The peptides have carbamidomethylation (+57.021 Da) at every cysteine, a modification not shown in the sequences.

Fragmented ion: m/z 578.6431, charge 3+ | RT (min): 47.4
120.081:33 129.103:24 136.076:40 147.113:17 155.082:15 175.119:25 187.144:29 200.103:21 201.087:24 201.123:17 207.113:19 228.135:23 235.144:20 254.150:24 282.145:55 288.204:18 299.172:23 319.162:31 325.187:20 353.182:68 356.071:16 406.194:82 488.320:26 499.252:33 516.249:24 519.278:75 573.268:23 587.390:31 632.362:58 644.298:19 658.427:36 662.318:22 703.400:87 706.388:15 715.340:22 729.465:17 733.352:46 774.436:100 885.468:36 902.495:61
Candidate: EAVAYGAAVQAAILSGDK
Probability: 99%
Elemental formula: C76H124N20O26 | Calculated monoisotopic mass: 1732.8996 Da | Share of listed intensity explained: 72% | Protein: Heat shock cognate 71 kDa protein (HSPA8, P11142) | Position in protein: 367-384 | Taxon: Homo sapiens | Order not shown by the fragments: E1-A2, V3-A7, G16-D17
Annotated peaks: 147.113 = y1; 319.162 = y3; 406.194 = y4; 519.278 = y5; 632.362 = y6; 703.400 = y7; 774.436 = y8; 902.495 = y9; 201.087 = b2; 662.318 = b7; 733.352 = b8; 129.103 = y1-H2O; 885.468 = y9-NH3; 282.145 = b3-H2O; 353.182 = b4-H2O; 516.249 = b5-H2O; 573.268 = b6-H2O; 644.298 = b7-H2O; 715.340 = b8-H2O; 200.103 = internal-QA; 201.123 = internal-LS; 228.135 = internal-VQ; 299.172 = internal-AVQ; 136.076 = Imm-Y

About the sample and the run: Sample species: Homo sapiens. Fragmentation by HCD.